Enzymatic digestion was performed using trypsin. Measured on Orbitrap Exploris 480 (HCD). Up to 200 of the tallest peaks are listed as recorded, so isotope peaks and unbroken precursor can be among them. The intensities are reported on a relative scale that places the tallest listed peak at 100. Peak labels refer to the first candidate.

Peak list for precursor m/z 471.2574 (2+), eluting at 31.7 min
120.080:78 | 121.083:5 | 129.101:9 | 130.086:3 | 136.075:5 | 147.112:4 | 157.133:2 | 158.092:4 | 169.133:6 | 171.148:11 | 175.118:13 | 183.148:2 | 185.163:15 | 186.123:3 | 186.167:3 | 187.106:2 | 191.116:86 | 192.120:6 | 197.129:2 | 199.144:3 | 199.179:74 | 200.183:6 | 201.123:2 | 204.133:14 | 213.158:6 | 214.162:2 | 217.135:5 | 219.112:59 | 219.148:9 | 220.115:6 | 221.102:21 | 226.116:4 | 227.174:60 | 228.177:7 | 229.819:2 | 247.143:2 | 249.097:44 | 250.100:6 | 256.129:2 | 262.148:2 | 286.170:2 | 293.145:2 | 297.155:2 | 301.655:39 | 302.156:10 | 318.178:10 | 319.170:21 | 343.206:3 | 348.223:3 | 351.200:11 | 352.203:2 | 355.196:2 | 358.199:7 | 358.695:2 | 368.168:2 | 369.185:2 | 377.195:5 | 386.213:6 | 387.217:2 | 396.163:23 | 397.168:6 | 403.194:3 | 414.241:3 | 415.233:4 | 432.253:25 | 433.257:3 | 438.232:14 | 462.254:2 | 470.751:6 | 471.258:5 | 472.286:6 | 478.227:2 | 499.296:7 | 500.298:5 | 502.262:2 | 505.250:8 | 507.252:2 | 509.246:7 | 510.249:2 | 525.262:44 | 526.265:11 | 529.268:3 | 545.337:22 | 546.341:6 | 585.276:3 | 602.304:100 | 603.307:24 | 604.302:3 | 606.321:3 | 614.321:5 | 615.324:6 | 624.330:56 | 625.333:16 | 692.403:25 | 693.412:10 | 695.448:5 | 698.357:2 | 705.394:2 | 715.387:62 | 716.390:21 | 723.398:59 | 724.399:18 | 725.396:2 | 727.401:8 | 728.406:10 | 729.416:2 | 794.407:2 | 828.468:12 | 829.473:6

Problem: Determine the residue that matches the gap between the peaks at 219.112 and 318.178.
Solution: The two peaks differ by 99.066; this matches valine (V), residue mass 99.068.

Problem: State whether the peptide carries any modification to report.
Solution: No, there is none to report.

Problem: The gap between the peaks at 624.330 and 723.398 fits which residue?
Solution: Gap: 99.068 | Match: valine (V) | Residue mass: 99.068

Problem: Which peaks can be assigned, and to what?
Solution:
147.112  y1
204.133  y2
351.200  y3
438.232  y4
525.262  y5
624.330  y6
723.398  y7
219.112  b2
318.178  b3
129.101  y1-H2O
130.086  y1-NH3
186.123  y2-H2O
187.106  y2-NH3
507.252  y5-H2O
606.321  y6-H2O
705.394  y7-H2O
191.116  a2
462.254  precursor-H2O++
471.258  precursor++
120.080  F immonium
121.083  F immonium isotope
192.120  a2 isotope
220.115  b2 isotope
352.203  y3 isotope
526.265  y5 isotope
625.333  y6 isotope
724.399  y7 isotope
725.396  y7 2nd isotope

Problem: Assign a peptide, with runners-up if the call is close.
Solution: AFVVSSFGK [very strong]